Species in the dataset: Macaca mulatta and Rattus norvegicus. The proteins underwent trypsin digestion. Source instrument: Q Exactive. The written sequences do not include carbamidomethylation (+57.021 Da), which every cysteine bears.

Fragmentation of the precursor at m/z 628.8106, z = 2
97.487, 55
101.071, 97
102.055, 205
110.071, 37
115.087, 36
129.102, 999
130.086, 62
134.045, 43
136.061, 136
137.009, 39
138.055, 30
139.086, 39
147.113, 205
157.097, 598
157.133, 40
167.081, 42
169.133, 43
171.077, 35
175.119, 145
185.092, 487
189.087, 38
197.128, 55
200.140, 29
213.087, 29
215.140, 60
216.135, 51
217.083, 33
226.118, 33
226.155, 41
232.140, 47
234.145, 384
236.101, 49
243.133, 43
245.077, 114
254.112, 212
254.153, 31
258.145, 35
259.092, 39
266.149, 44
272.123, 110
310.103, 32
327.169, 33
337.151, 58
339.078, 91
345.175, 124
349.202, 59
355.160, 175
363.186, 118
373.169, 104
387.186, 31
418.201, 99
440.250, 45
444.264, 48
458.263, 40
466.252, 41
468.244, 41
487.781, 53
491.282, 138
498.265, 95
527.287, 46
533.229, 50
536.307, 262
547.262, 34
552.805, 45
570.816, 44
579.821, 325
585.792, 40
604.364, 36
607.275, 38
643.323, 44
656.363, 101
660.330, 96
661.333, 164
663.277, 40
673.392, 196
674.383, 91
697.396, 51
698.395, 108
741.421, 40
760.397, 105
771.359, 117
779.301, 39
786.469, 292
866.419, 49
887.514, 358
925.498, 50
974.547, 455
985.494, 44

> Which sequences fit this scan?
SPSTIS(+79.97)LKESK (99%)

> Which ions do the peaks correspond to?
147.113 = y1+, 234.145 = y2+, 363.186 = y3+, 491.282 = y4+, 604.364 = y5+, 771.359 = y6+, 985.494 = y8+, 185.092 = b2+, 272.123 = b3+, 373.169 = b4+, 129.102 = y1-H2O+, 130.086 = y1-NH3+, 216.135 = y2-H2O+, 345.175 = y3-H2O+, 673.392 = y6-H3PO4+, 786.469 = y7-H3PO4+, 887.514 = y8-H3PO4+, 444.264 = y8-H3PO4++, 974.547 = y9-H3PO4+, 487.781 = y9-H3PO4++, 536.307 = y10-H3PO4++, 167.081 = b2-H2O+, 254.112 = b3-H2O+, 355.160 = b4-H2O+, 468.244 = b5-H2O+, 925.498 = b9-H3PO4+, 157.097 = a2+, 579.821 = parent-H3PO4++, 171.077 = int ST-H2O, 189.087 = int ST, 197.128 = int TI-H2O, 215.140 = int TI, 217.083 = int ES, 258.145 = int KE, 458.263 = int LKES, 102.055 = imm(E)

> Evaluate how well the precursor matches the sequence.
Error +0.4 ppm vs. calculated m/z 628.8103.

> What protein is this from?
Protein piccolo (Pclo, Q9JKS6, Rattus norvegicus), residues 125 to 135 (not unique: other genes encoding it, 2).

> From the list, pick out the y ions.
y1, y2, y3, y4, y5, y6 and y8.